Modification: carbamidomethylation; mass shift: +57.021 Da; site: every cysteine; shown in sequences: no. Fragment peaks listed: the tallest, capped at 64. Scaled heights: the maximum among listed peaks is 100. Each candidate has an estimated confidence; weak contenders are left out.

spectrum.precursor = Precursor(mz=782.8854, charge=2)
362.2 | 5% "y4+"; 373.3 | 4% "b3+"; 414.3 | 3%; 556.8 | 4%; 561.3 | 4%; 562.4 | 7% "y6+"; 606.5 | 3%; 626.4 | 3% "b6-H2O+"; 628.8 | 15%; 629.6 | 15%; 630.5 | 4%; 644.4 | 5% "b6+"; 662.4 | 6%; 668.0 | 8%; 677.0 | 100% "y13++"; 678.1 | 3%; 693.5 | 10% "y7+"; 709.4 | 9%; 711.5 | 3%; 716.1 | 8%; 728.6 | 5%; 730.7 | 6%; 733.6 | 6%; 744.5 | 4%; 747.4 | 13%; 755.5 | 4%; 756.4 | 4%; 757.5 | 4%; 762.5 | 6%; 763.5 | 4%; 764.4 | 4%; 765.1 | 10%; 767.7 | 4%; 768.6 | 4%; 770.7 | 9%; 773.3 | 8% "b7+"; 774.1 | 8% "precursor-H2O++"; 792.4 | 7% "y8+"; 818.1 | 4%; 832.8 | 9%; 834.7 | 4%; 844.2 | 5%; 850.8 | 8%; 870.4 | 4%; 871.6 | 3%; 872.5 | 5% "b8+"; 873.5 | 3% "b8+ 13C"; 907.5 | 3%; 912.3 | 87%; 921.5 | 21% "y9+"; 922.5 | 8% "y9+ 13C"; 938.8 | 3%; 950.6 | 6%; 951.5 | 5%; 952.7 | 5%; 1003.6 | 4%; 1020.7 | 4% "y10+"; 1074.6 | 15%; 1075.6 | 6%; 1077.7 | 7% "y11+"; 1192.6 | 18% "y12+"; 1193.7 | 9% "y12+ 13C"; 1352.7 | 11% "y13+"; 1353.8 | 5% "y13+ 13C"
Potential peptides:
  VICN(deam)GVEVMTVGGTK 0.99
Chemical formula: C65H113N17O23S2 | Calculated mass: 1563.7637 Da | Error: -4.7 ppm | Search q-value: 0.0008 | Source protein: 50S ribosomal protein L31 (CHLRE_08g365400v5, A8J3Z3) | Organism: Chlamydomonas reinhardtii | Order taken from the database: V1-I2, T10-V11, G12-K15

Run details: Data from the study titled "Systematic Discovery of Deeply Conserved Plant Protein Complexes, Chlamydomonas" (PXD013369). This one is from Chlamydomonas reinhardtii. Recorded for this sample: run type: fraction series; strain: UTEX 2337 (cell wall-less); material: whole cells; extract: nuclear extract (CelLytic PN kit); method: size exclusion fractionation (BioSep-SEC-s4000), Orbitrap Fusion; fraction: 34. Peptides were generated by digestion with trypsin. Fragments were measured at unit resolution, so match them within 0.5 m/z.